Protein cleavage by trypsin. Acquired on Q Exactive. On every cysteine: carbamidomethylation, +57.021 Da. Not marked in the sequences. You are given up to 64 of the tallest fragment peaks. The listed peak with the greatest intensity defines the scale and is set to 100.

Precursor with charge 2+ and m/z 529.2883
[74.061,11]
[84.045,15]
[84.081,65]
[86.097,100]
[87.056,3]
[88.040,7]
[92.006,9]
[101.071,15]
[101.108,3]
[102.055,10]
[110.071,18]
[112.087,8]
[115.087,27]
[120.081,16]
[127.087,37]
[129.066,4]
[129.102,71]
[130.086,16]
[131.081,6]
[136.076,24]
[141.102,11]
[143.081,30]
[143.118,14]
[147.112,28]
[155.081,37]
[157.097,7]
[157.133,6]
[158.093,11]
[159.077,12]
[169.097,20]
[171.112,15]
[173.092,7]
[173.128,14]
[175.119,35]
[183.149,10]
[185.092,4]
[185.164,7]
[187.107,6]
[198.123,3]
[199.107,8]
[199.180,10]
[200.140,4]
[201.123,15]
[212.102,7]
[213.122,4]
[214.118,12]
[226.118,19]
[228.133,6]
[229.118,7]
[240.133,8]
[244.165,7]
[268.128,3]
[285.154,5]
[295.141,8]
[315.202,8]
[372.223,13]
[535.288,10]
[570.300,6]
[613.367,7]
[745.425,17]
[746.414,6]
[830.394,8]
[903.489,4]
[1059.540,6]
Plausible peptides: {"GPASPIYGPAK": "99%"}
Mods: none
Formula: C49H76N12O14
Intensity explained: 51%
Cleavages seen: 7 of 10
Neutral mass: 1056.562 Da
Peak annotations:
  86.10 imm L/I
  129.10 y1-H2O
  84.08 imm K-NH3
  155.08 b2
  127.09 a2
  147.11 y1
  136.08 imm Y
  226.12 b3
  745.43 y7
  130.09 y1-NH3
  201.12 y2-NH3
  372.22 y4
  535.29 y5
  315.20 y3
  295.14 b4-H2O
  200.14 y2-H2O
  903.49 y9
  198.12 a3
  101.11 imm K